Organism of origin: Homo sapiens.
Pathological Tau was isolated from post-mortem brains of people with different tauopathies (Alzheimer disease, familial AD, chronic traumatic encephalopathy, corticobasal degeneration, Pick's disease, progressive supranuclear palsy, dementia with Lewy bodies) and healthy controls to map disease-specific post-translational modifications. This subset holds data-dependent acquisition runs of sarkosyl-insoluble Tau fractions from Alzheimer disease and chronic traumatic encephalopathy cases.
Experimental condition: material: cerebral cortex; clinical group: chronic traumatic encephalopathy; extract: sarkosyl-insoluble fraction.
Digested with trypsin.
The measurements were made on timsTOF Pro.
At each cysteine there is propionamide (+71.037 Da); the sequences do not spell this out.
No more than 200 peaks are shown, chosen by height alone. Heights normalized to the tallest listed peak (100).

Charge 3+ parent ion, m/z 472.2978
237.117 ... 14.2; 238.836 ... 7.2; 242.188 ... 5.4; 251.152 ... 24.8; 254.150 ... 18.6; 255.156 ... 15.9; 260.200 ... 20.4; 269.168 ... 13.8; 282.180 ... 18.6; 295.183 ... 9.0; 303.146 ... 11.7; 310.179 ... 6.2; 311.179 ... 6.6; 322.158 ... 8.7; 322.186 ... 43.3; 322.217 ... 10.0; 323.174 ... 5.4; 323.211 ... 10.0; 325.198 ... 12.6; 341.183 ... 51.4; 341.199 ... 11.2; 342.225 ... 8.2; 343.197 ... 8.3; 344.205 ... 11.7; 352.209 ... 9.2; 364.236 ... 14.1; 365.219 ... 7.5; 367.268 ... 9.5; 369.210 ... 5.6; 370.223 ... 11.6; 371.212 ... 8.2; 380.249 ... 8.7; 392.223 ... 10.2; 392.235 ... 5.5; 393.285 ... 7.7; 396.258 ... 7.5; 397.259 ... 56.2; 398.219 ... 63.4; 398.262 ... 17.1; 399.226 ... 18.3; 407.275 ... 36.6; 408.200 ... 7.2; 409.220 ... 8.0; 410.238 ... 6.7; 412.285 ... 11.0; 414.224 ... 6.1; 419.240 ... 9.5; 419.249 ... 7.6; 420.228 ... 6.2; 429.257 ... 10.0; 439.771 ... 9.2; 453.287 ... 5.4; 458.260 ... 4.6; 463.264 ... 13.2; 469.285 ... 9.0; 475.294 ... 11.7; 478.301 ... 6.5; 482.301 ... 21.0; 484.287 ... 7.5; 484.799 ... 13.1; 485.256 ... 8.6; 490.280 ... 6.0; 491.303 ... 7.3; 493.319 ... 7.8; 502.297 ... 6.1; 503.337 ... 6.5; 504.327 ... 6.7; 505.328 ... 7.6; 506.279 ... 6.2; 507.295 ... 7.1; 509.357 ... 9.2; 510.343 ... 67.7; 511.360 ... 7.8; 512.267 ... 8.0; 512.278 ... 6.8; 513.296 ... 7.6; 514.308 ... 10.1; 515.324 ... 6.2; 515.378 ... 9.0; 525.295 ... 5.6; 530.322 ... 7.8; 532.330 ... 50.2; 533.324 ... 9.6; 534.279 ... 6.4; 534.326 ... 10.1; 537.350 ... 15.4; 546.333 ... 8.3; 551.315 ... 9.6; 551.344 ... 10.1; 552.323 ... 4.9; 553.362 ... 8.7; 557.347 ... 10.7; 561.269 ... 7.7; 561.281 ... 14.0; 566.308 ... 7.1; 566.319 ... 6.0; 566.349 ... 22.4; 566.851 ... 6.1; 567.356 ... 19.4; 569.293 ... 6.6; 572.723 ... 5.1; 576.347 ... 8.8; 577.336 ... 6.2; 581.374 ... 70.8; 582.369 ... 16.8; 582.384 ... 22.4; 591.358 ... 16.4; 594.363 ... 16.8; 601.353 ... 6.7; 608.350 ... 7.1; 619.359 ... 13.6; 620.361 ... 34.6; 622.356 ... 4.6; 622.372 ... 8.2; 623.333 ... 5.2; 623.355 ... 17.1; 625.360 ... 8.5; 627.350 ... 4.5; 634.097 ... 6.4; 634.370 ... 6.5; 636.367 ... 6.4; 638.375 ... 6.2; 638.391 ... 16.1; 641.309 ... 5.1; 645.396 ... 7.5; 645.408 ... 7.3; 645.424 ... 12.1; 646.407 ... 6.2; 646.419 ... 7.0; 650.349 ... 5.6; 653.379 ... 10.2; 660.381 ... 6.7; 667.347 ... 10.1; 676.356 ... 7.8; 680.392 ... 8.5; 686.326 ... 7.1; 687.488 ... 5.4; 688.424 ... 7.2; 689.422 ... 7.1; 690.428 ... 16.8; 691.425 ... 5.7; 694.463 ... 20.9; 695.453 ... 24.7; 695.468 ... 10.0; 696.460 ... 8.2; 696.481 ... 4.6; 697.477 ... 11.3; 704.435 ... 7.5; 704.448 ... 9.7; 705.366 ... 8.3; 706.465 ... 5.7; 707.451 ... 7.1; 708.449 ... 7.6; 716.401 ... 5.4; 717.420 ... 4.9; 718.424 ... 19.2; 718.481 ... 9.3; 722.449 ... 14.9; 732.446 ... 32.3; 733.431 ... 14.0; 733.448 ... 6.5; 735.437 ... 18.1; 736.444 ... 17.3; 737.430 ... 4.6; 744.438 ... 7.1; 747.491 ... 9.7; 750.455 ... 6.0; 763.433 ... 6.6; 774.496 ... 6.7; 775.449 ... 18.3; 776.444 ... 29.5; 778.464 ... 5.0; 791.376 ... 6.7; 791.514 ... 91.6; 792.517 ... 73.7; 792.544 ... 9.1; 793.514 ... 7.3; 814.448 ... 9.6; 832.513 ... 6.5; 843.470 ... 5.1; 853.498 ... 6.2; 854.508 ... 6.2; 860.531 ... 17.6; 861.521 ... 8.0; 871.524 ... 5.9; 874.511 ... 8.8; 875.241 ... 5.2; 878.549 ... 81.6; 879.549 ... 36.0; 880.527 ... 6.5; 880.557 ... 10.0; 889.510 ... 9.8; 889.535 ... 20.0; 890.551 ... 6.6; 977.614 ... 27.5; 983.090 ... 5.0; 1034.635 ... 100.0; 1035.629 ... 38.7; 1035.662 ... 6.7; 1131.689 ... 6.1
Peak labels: 242.188 [y2-H2O] | 254.150 [internal-PGV] | 260.200 [y2] | 282.180 [internal-PLA] | 322.186 [internal-ALH] | 341.183 [internal-PGVS] | 364.236 [internal-LHI] | 396.258 [y7++] | 397.259 [y3] | 398.262 [y3 isotope] | 439.771 [y8++] | 493.319 [y4-NH3] | 510.343 [y4] | 537.350 [b6] | 557.347 [y11-H2O++] | 566.349 [y11++] | 566.851 [y11++ isotope] | 581.374 [y5] | 645.408 [internal-PLALHI] | 646.407 [internal-PLALHI isotope] | 694.463 [y6] | 695.468 [y6 isotope] | 774.496 [y7-NH3] | 791.514 [y7] | 792.517 [y7 isotope] | 793.514 [y7 2nd isotope] | 860.531 [y8-H2O] | 861.521 [y8-NH3] | 878.549 [y8] | 879.549 [y8 isotope] | 880.557 [y8 2nd isotope] | 977.614 [y9] | 1034.635 [y10] | 1131.689 [y11]
Possible identities:
1) GILPGVSPLALHIK - 0.99
Modifications: none
Error: +0.6 ppm
From protein: Inactive phospholipase C-like protein 1 (PLCL1, Q15111)
Precursor neutral mass: 1413.872 Da
Order taken from the database: G1-L3, I13-K14